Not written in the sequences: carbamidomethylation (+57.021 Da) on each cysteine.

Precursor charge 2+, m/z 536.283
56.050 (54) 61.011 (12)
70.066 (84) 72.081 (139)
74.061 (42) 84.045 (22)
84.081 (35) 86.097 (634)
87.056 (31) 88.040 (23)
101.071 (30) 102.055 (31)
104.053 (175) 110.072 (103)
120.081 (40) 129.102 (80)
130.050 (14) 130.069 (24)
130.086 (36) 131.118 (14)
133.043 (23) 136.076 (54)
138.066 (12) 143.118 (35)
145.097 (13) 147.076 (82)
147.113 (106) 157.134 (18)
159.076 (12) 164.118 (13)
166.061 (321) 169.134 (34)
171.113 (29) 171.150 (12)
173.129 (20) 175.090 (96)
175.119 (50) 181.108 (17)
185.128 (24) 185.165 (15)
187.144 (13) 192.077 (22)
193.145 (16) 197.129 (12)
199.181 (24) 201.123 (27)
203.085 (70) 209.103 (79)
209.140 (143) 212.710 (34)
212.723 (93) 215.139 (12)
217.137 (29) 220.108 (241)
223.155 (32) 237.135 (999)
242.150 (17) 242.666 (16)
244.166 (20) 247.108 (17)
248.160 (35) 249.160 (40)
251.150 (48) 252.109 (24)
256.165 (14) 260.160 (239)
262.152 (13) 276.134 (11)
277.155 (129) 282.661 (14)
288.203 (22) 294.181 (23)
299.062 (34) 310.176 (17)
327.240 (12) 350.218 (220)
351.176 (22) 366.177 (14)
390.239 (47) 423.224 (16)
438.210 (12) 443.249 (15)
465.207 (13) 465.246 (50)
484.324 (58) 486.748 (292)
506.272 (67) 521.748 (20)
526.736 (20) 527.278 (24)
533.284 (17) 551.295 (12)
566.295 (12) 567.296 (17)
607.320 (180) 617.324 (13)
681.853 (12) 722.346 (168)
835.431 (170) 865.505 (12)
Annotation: 70.066 -> imm. P, 72.081 -> imm. V, 74.061 -> imm. T, 86.097 -> imm. L/I, 88.040 -> imm. D, 110.072 -> imm. H, 120.081 -> imm. F, 175.119 -> y1, 209.140 -> a2, 223.155 -> internal-HI-CO, 237.135 -> b2, 251.150 -> internal-HI, 262.152 -> y2, 350.218 -> b3, 366.177 -> internal-HID, 465.246 -> b4, 486.748 -> y8++, 506.272 -> y4, 527.278 -> prec-H2O++, 566.295 -> b5, 607.320 -> y5, 722.346 -> y6, 835.431 -> y7
Proposed sequence: VHIDTPFSR
Est. probability: 99%
Modifications: none
Formula: C48H74N14O14
Monoisotopic mass: 1070.5509 Da
Matched intensity: 53%
Bonds covered: 7 of 8
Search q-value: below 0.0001
Protein: Fatty acid synthase subunit beta, fungi type (CNAG_02099, J9VVH4)
Organism: Cryptococcus neoformans

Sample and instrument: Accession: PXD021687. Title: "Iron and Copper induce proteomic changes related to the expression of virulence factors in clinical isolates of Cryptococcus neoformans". This sample is of Cryptococcus neoformans VNI origin. Experimental condition: strain: clinical isolate 2807 (VNI); material: cytoplasmic protein extract of yeast cells; medium: minimal medium. Proteins were subjected to digestion with trypsin. Instrument used: Q Exactive HF.